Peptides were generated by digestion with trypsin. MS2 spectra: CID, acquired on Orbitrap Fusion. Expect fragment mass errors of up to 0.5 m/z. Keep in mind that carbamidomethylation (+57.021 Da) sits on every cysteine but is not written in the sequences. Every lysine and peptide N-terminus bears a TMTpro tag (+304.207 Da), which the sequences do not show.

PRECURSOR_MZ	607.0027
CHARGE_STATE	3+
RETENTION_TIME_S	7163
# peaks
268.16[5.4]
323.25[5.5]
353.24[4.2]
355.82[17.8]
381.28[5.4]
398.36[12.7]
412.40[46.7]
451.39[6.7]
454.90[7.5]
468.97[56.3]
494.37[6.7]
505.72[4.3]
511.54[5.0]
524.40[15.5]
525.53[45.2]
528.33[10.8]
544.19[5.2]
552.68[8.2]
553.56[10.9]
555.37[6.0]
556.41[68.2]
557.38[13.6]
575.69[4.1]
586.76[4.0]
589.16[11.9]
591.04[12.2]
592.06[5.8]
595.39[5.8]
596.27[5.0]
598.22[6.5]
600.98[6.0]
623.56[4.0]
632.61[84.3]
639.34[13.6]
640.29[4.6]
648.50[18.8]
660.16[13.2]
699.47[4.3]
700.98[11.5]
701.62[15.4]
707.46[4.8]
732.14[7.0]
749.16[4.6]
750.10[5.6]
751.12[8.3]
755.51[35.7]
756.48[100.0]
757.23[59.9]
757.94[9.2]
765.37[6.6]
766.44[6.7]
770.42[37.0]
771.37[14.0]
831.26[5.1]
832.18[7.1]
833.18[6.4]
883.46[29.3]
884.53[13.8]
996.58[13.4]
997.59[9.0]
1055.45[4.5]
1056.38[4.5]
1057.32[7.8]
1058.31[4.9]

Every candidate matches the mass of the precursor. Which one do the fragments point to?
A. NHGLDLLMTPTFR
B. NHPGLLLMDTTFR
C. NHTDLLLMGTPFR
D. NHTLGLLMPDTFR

NHPGLLLMDTTFR, listed as B.

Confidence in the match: 99%
Annotated peaks: 355.82 = b4 2+, 412.40 = b5 2+, 468.97 = b6 2+, 524.40 = y4, 525.53 = b7 2+, 528.33 = a2, 555.37 = y9 2+, 556.41 = b2, 557.38 = b2 isotope, 591.04 = b8 2+, 632.61 = y11 2+, 639.34 = y5, 640.29 = y5 isotope, 648.50 = b9 2+, 700.98 = y12 2+, 770.42 = y6, 771.37 = y6 isotope, 883.46 = y7, 884.53 = y7 isotope, 996.58 = y8, 997.59 = y8 isotope